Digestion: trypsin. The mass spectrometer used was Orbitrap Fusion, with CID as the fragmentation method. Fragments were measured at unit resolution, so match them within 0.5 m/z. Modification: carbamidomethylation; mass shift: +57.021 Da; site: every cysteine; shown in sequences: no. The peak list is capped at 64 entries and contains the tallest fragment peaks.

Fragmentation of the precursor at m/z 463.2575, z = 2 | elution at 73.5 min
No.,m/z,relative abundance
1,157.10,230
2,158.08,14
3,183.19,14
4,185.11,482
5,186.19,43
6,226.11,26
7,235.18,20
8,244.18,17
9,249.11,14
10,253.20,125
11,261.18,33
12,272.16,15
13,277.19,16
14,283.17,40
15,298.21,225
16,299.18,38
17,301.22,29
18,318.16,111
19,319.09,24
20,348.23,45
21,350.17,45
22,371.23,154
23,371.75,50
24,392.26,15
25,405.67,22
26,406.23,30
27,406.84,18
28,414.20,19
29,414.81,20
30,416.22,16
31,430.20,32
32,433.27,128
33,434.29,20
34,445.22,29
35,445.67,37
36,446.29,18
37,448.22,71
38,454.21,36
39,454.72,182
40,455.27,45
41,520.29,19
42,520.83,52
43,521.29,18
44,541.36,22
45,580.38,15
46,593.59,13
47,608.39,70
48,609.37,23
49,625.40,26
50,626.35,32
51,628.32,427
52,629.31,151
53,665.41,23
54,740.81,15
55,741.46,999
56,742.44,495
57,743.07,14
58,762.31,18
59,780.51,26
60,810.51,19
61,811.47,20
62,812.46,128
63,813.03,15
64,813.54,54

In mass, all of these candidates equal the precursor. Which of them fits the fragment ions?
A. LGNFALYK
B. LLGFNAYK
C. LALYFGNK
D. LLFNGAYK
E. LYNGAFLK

Choice C (LALYFGNK). Matches (b and y ions) = 2 for A, 3 for B, 11 for C, 3 for D and 4 for E.

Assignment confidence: 0.99
Fragment annotation: 741.46 y6, 742.44 y6 iso1, 185.11 b2, 628.32 y5, 157.10 a2, 298.21 b3, 371.23 y6(2+), 629.31 y5 iso1, 433.27 a4, 812.46 y7, 318.16 y3, 448.22 y4-NH3, 608.39 b5, 261.18 y2, 301.22 y3-NH3, 609.37 b5 iso1, 665.41 b6